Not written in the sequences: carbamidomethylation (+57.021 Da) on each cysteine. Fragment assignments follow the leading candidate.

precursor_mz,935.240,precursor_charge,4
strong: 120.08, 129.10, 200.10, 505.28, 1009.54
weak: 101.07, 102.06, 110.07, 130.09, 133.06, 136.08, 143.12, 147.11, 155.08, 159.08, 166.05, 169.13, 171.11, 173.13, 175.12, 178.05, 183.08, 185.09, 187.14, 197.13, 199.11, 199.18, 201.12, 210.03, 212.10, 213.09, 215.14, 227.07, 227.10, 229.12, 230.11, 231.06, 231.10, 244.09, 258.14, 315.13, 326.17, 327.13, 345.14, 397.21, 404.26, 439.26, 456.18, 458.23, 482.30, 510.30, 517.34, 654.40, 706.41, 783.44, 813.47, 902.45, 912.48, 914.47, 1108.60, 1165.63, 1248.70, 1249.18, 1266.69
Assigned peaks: 1009.54 is y8 | 505.28 is y8 2+ | 200.10 is b2 | 183.08 is b2-NH3 | 110.07 is Imm-H | 1165.63 is y10 | 315.13 is b3 | 175.12 is y1 | 654.40 is y5 | 1266.69 is y11 | 101.07 is Imm-Q | 345.14 is int DQT | 783.44 is y6 | 326.17 is int VPE | 327.13 is int DQT-H2O | 102.06 is Imm-E | 404.26 is y3 | 1108.60 is y9 | 517.34 is y4 | 912.48 is y7 | 258.14 is int TGV
Proposed sequence: AQDQTQDTQLITVDEKLDITTLTGVPEEHIKTR picked at isotope +1
Reliability: fairly confident
Mods: none; Molecular formula: C159H266N44O59; Intensity explained: 46%; Backbone bonds with an ion: 12 of 32; From protein: NADH dehydrogenase [ubiquinone] iron-sulfur protein 4, mitochondrial (NDUFS4, O43181); Organism: Homo sapiens; Residues the ladder does not order: A1-Q2, Q4-L22, K31-T32

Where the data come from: Source organism: Homo sapiens. Sample details: material: peripheral blood mononuclear cells; treatment: inflammatory stimulation plus dexamethasone; extract: cytoplasmic proteins. Frag. method: HCD.